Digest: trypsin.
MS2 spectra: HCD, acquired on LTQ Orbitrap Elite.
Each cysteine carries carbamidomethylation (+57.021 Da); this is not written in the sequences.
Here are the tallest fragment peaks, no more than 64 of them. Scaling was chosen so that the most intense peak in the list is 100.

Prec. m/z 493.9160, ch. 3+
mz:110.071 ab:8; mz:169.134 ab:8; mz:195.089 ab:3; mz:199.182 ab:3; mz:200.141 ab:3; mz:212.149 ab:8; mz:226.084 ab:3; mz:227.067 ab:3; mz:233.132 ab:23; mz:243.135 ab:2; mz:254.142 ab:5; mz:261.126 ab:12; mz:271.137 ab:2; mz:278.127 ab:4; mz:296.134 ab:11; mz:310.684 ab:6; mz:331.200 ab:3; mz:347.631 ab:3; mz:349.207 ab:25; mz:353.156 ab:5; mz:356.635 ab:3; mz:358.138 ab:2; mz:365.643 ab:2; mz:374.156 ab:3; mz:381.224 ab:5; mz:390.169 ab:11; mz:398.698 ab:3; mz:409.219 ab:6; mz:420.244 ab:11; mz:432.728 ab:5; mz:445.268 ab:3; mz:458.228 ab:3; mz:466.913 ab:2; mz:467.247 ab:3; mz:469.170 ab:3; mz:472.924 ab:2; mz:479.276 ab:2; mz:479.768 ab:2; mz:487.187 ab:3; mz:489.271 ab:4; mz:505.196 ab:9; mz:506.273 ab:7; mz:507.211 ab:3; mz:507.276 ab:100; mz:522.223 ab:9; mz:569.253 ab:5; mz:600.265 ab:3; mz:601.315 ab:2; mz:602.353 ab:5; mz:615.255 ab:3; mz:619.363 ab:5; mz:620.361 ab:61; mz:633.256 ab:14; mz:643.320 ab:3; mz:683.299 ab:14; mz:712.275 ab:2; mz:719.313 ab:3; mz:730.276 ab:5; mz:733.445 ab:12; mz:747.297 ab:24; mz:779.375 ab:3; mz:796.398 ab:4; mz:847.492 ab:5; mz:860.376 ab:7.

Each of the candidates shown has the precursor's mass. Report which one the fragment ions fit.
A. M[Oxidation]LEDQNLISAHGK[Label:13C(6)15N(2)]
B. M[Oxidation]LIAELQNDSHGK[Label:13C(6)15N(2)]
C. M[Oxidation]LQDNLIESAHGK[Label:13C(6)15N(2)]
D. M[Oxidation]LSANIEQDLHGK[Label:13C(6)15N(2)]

A: M[Oxidation]LEDQNLISAHGK[Label:13C(6)15N(2)]. Totals of matched b and y ions: 15 for A, 3 for B, 6 for C and 3 for D.

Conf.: near certain, 99%
Fragment ions:
212.149,y2
349.207,y3
420.244,y4
507.276,y5
254.142,y5++
620.361,y6
310.684,y6++
733.445,y7
847.492,y8
261.126,b2
390.169,b3
505.196,b4
633.256,b5
747.297,b6
860.376,b7
331.200,y3-H2O
489.271,y5-H2O
602.353,y6-H2O
479.276,y9-H2O++
479.768,y9-NH3++
487.187,b4-H2O
569.253,b5-CH4SO
683.299,b6-CH4SO
730.276,b6-NH3
233.132,a2
719.313,a6
195.089,internal HG
243.135,internal LE
278.127,internal SAH-H2O
296.134,internal SAH
353.156,internal SAHG
358.138,internal DQN
409.219,internal ISAH
110.071,imm(H)